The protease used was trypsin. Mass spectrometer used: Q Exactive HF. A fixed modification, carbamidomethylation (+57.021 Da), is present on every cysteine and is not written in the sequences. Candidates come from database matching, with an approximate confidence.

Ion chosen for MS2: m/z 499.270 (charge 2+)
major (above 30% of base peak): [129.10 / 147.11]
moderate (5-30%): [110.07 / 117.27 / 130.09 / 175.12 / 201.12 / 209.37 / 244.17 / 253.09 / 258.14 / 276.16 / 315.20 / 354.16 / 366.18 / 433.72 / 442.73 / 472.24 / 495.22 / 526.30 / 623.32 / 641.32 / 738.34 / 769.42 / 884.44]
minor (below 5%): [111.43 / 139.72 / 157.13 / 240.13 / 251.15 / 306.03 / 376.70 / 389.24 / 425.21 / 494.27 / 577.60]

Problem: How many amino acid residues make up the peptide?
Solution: The peptide is 8 residues long.

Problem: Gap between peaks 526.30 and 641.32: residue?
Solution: Gap 115.02: aspartate (D), residue mass 115.03.

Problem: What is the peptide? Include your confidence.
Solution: LDKDHLEK 99%

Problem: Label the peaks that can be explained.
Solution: H immonium (110.07); y1-H2O (129.10); y1-NH3 (130.09); y1 (147.11); a2 (201.12); int(HL) (251.15); int(DH) (253.09); y2-H2O (258.14); y2 (276.16); int(DHL) (366.18); y6-NH3^2 (376.70); y3 (389.24); y7-H2O^2 (433.72); y7^2 (442.73); b4 (472.24); int(KDHL) (494.27); int(DHLE) (495.22); y4 (526.30); y5-H2O (623.32); y5 (641.32); y6 (769.42); y7 (884.44)

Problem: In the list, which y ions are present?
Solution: y1, y2, y3, y4, y5, y6 and y7.

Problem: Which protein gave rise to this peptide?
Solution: Tryptophan--tRNA ligase, mitochondrial (WARS2, Q9UGM6), residues 326 to 333.

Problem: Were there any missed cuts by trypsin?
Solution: No cut occurred after K3, so the count is 1.